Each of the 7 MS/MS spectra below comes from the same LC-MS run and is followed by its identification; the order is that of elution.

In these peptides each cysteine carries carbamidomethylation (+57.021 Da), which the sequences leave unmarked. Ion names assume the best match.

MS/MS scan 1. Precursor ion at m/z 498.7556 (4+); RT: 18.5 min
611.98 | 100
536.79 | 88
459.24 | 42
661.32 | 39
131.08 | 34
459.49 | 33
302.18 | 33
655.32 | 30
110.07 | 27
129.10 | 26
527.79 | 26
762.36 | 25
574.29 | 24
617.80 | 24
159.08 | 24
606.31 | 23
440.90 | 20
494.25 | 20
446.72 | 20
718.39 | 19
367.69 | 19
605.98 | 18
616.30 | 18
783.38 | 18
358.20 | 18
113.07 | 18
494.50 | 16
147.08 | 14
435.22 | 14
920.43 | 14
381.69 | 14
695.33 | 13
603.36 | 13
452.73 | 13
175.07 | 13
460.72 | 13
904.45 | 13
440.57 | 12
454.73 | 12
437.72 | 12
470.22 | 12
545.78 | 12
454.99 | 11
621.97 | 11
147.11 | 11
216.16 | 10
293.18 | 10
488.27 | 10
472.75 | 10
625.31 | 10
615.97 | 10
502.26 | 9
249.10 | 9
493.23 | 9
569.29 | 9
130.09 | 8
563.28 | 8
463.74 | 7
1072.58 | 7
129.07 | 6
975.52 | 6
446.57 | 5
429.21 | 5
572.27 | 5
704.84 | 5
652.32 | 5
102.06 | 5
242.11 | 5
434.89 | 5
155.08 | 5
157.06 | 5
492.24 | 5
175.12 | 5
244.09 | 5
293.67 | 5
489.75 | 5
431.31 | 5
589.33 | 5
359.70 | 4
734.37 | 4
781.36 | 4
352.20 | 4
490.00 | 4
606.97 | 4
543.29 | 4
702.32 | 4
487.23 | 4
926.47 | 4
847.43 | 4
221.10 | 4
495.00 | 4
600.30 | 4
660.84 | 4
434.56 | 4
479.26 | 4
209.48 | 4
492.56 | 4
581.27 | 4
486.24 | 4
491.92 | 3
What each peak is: 147.11 (y1); 431.31 (y3); 216.16 (y3(2+)); 603.36 (y5); 302.18 (y5(2+)); 718.39 (y6); 359.70 (y6(2+)); 975.52 (y9); 488.27 (y9(2+)); 1072.58 (y10); 536.79 (y10(2+)); 358.20 (y10(3+)); 446.57 (y12(3+)); 611.98 (y17(3+)); 459.24 (y17(4+)); 159.08 (b2); 655.32 (b7); 783.38 (b8); 920.43 (b9); 460.72 (b9(2+)); 581.27 (b12(2+)); 695.33 (b14(2+)); 781.36 (b16(2+)); 615.97 (b18(3+)); 129.10 (y1-18); 130.09 (y1-17); 293.18 (y5-18(2+)); 479.26 (y9-18(2+)); 527.79 (y10-18(2+)); 660.84 (y12-17(2+)); 572.27 (b12-18(2+)); 131.08 (a2); 494.25 (precursor-18(4+)); 494.50 (precursor-17(4+)); 155.08 (int. PG); 242.11 (int. PGS); 244.09 (int. DQ); 470.22 (int. PGSID); 625.31 (int. PARGDQ); 110.07 (imm H); 459.49 (y17(4+)+i)
Top hit: GTPARGDQHPGSIDGDRKK
Assignment confidence: almost certain
Share of listed intensity explained: 56%
Cleavages seen: 10 of 18

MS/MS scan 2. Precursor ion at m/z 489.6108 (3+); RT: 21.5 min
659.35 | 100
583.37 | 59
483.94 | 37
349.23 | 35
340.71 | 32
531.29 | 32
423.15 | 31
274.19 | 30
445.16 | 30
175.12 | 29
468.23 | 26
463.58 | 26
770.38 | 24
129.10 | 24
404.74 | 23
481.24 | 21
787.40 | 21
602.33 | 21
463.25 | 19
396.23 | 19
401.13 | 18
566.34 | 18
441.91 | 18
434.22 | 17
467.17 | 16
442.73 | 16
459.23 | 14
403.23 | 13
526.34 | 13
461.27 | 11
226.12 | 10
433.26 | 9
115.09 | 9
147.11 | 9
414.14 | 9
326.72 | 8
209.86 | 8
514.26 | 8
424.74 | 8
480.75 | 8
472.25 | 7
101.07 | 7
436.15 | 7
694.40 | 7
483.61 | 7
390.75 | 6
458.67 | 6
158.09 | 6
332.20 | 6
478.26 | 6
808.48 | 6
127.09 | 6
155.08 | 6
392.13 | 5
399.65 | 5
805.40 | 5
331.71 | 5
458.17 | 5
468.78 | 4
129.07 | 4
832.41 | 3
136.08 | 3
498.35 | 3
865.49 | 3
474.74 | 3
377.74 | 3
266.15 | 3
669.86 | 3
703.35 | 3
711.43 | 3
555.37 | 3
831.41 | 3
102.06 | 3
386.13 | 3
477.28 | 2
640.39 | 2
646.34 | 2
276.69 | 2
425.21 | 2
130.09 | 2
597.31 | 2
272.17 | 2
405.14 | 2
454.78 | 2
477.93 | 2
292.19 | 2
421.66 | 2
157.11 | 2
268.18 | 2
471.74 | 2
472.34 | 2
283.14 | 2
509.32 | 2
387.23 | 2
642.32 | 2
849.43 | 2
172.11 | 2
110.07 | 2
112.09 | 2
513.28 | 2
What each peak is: 175.12 (y1); 274.19 (y2); 403.23 (y3); 531.29 (y4); 266.15 (y4(2+)); 602.33 (y5); 659.35 (y6); 787.40 (y7); 442.73 (y8(2+)); 669.86 (y13(2+)); 526.34 (b5); 583.37 (b6); 292.19 (b6(2+)); 340.71 (b7(2+)); 808.48 (b8); 404.74 (b8(2+)); 865.49 (b9); 433.26 (b9(2+)); 468.78 (b10(2+)); 597.31 (b12(2+)); 157.11 (y1-18); 158.09 (y1-17); 513.28 (y4-18); 514.26 (y4-17); 642.32 (y6-17); 770.38 (y7-17); 434.22 (y8-17(2+)); 268.18 (b2-17); 509.32 (b5-17); 566.34 (b6-17); 331.71 (b7-18(2+)); 332.20 (b7-17(2+)); 396.23 (b8-17(2+)); 424.74 (b9-17(2+)); 498.35 (a5); 555.37 (a6); 483.61 (precursor-18(3+)); 483.94 (precursor-17(3+)); 127.09 (int. GP-28); 129.07 (int. GA); 155.08 (int. GP); 226.12 (int. PQ); 283.14 (int. GPQ); 101.07 (imm Q); 102.06 (imm E); 112.09 (imm R-17)
Top hit: KRLGAGPQGAQEVR
Assignment confidence: almost certain
Share of listed intensity explained: 58%
Cleavages seen: 10 of 13

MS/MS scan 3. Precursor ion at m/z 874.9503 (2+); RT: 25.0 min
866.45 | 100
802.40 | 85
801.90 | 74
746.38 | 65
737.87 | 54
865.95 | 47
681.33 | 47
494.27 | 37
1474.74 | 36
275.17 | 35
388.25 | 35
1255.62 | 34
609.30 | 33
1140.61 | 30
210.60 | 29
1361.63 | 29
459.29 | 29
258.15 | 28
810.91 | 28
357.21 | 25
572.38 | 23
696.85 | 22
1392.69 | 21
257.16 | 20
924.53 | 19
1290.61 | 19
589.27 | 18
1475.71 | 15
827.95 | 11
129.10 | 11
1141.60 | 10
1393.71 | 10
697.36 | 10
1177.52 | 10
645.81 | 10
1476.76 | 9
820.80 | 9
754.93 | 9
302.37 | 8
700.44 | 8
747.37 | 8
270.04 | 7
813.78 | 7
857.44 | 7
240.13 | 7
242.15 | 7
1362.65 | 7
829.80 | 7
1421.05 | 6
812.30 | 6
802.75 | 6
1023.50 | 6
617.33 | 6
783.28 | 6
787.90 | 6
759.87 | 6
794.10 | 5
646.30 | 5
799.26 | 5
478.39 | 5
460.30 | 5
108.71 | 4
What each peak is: 275.17 (y2); 388.25 (y3); 459.29 (y4); 572.38 (y5); 700.44 (y6); 924.53 (y8); 1140.61 (y10); 1255.62 (y11); 1392.69 (y12); 696.85 (y12(2+)); 746.38 (y13(2+)); 810.91 (y14(2+)); 258.15 (b2); 357.21 (b3); 494.27 (b4); 609.30 (b5); 1177.52 (b10); 589.27 (b10(2+)); 1290.61 (b11); 645.81 (b11(2+)); 1361.63 (b12); 681.33 (b12(2+)); 1474.74 (b13); 737.87 (b13(2+)); 801.90 (b14(2+)); 129.10 (y1-18); 257.16 (y2-18); 802.40 (y14-17(2+)); 240.13 (b2-18); 865.95 (precursor-18(2+)); 866.45 (precursor-17(2+)); 242.15 (int. QL)
Top hit: KEVHDSESHQLALQK
Assignment confidence: almost certain
Share of listed intensity explained: 81%
Cleavages seen: 12 of 14

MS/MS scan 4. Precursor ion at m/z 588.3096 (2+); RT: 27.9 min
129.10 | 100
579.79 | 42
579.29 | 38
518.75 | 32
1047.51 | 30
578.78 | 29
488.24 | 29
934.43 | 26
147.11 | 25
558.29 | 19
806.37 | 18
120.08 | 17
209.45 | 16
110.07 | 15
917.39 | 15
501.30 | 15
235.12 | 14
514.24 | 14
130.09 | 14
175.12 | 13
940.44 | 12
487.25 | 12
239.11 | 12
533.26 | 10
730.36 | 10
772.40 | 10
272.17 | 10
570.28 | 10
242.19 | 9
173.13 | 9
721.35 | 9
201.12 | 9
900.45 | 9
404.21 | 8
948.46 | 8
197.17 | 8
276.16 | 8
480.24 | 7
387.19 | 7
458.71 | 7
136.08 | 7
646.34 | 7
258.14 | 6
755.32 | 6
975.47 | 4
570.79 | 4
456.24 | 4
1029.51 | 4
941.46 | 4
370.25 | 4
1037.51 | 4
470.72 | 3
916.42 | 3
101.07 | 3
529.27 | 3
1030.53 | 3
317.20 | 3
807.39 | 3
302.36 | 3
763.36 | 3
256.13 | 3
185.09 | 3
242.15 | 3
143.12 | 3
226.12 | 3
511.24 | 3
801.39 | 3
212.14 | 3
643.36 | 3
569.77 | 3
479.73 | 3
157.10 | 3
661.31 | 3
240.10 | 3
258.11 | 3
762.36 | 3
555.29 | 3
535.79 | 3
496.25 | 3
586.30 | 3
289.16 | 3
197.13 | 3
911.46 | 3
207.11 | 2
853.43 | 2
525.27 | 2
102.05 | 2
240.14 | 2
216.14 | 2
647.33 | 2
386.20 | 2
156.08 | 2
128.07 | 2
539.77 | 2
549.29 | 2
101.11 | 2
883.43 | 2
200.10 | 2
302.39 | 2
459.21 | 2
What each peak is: 147.11 (y1); 276.16 (y2); 404.21 (y3); 533.26 (y4); 646.34 (y5); 806.37 (y6); 934.43 (y7); 1047.51 (y8); 242.19 (b2); 370.25 (b3); 643.36 (b5); 772.40 (b6); 900.45 (b7); 1029.51 (b8); 129.10 (y1-18); 130.09 (y1-17); 258.14 (y2-18); 386.20 (y3-18); 387.19 (y3-17); 916.42 (y7-18); 917.39 (y7-17); 458.71 (y7-18(2+)); 459.21 (y7-17(2+)); 883.43 (b7-17); 101.11 (a1); 579.79 (precursor-17(2+)); 101.07 (imm Q); 102.05 (imm E)
Top hit: KLQCLEQEK
Assignment confidence: almost certain
Share of listed intensity explained: 43%
Cleavages seen: 8 of 8

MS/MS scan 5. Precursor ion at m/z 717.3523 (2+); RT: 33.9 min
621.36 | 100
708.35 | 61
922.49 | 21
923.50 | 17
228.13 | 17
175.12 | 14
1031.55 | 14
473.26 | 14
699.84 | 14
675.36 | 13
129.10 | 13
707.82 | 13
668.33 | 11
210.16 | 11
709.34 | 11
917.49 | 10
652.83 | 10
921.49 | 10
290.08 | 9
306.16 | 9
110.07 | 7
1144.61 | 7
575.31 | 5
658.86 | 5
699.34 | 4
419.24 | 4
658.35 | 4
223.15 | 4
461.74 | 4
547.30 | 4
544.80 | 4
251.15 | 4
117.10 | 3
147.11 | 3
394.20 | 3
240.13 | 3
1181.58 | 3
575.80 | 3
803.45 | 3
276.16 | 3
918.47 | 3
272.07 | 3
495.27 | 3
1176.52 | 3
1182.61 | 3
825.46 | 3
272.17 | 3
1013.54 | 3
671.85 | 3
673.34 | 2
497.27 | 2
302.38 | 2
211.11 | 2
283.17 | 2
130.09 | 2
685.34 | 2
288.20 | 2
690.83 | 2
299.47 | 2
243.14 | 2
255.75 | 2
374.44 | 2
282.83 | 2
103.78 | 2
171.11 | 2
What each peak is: 175.12 (y1); 306.16 (y2); 419.24 (y3); 547.30 (y4); 675.36 (y5); 803.45 (y6); 917.49 (y7); 1031.55 (y8); 1144.61 (y9); 652.83 (y10(2+)); 290.08 (b2); 272.07 (b2-18); 708.35 (precursor-18(2+))
Top hit: ECLNNKQQLMR
Assignment confidence: almost certain
Share of listed intensity explained: 30%
Cleavages seen: 10 of 10

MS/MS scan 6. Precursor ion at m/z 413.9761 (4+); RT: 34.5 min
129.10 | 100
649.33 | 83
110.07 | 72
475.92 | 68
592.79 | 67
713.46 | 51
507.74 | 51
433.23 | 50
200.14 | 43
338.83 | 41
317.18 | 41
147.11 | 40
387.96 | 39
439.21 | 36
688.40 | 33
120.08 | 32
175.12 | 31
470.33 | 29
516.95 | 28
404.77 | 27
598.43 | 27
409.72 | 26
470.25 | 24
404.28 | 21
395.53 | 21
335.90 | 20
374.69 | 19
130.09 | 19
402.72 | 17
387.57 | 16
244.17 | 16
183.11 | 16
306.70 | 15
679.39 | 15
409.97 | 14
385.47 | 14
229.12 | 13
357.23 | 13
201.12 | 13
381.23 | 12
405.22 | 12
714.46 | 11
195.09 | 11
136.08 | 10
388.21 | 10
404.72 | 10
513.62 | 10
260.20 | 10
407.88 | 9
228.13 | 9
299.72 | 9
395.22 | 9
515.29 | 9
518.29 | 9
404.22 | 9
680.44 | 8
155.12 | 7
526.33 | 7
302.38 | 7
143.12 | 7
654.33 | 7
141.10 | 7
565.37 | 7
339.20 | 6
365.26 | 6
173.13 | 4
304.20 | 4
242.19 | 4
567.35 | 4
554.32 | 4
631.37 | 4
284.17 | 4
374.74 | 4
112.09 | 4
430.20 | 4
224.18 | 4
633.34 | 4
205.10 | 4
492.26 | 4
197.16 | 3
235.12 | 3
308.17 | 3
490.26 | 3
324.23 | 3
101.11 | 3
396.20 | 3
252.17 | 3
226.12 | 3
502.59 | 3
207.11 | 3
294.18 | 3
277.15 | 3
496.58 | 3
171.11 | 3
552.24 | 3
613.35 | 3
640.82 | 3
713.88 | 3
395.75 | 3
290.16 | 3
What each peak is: 175.12 (y1); 633.34 (y5); 317.18 (y5(2+)); 374.69 (y6(2+)); 439.21 (y7(2+)); 507.74 (y8(2+)); 338.83 (y8(3+)); 592.79 (y10(2+)); 395.53 (y10(3+)); 649.33 (y11(2+)); 433.23 (y11(3+)); 475.92 (y12(3+)); 513.62 (y13(3+)); 385.47 (y13(4+)); 228.13 (b2); 526.33 (b5); 308.17 (y5-18(2+)); 430.20 (y7-18(2+)); 640.82 (y11-17(2+)); 339.20 (b3-17); 200.14 (a2); 409.72 (precursor-17(4+)); 143.12 (int. LG-28); 171.11 (int. LG); 242.19 (int. LK); 101.11 (imm K); 110.07 (imm H); 112.09 (imm R-17); 409.97 (precursor-17(4+)+i)
Top hit: NLKLGIHEDSTNRR
Assignment confidence: highly likely
Share of listed intensity explained: 45%
Cleavages seen: 10 of 13

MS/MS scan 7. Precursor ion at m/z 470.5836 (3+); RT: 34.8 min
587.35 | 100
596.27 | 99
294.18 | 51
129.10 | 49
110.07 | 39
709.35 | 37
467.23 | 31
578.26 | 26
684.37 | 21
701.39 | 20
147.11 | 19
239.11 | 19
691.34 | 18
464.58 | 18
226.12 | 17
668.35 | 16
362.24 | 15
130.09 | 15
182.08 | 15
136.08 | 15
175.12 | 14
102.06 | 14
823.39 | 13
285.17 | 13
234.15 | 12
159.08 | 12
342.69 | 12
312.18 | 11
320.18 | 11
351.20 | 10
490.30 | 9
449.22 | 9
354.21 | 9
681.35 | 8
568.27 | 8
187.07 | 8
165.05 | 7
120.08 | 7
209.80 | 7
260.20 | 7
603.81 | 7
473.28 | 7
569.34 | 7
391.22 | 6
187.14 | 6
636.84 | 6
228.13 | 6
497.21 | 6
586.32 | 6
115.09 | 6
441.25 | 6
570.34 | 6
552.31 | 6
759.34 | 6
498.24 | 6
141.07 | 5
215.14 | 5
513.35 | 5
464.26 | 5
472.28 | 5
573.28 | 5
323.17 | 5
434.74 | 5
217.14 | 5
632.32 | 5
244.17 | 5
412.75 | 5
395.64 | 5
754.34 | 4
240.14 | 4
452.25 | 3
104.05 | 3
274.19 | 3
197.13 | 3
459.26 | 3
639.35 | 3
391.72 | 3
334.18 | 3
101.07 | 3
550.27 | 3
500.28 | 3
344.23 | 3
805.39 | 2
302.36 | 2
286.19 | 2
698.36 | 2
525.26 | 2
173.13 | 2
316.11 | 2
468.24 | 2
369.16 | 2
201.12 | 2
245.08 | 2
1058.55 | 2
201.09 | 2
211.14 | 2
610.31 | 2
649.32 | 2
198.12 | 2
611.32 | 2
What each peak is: 147.11 (y1); 234.15 (y2); 362.24 (y3); 490.30 (y4); 587.35 (y5); 294.18 (y5(2+)); 701.39 (y6); 351.20 (y6(2+)); 1058.55 (y9); 586.32 (y10(2+)); 391.22 (y10(3+)); 636.84 (y11(2+)); 239.11 (b2); 467.23 (b4); 596.27 (b5); 709.35 (b6); 823.39 (b7); 632.32 (b11(2+)); 129.10 (y1-18); 130.09 (y1-17); 344.23 (y3-18); 473.28 (y4-17); 569.34 (y5-18); 285.17 (y5-18(2+)); 684.37 (y6-17); 342.69 (y6-17(2+)); 449.22 (b4-18); 578.26 (b5-18); 691.34 (b6-18); 805.39 (b7-18); 568.27 (a5); 681.35 (a6); 464.58 (precursor-18(3+)); 187.14 (int. TL-28); 197.13 (int. TL-18); 198.12 (int. PQ-28); 215.14 (int. TL); 226.12 (int. PQ); 228.13 (int. LN); 245.08 (int. DE); 354.21 (int. PQK); 441.25 (int. PQKS); 101.07 (imm Q); 102.06 (imm E); 110.07 (imm H)
Top hit: HTLDELNPQKSK
Assignment confidence: almost certain
Share of listed intensity explained: 73%
Cleavages seen: 11 of 11

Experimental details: This sample is of Homo sapiens origin. Experimental condition: material: cultured breast cancer cells. Digestion enzyme: trypsin. Fragment ions were generated by HCD.